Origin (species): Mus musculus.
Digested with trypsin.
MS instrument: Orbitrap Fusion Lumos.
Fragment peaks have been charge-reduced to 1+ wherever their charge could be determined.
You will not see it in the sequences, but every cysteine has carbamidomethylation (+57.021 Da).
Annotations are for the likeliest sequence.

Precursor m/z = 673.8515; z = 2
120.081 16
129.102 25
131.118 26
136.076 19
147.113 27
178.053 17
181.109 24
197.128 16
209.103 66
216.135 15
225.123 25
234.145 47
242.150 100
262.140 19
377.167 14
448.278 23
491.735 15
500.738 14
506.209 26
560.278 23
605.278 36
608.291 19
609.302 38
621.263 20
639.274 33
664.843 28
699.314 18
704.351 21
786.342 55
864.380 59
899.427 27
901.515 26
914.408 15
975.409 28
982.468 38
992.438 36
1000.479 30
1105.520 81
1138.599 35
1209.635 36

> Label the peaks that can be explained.
y1 +K 147.11, y2 +S 234.15, y4 +TI 448.28, y10 1138.60, y11 +A 1209.64, b2 +HA 209.10, b6 639.27, b7 +F 786.34, b8 +L 899.43, b9 +T 1000.48, b9++ 500.74, y1-H2O 129.10, y2-H2O 216.14, b6-H2O 621.26, b9-H2O 982.47, b9-H2O++ 491.74, a2 181.11, parent-H2O++ 664.84, Imm-F 120.08

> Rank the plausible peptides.
HAEDSVFLTISK [99%]

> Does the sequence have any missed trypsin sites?
No missed sites.

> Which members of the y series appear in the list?
y1, y2, y4, y10 and y11.

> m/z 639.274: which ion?
Ion: b6. m/z: 639.274. Corresponds to the first 6 residues (HAEDSV), charge 1+.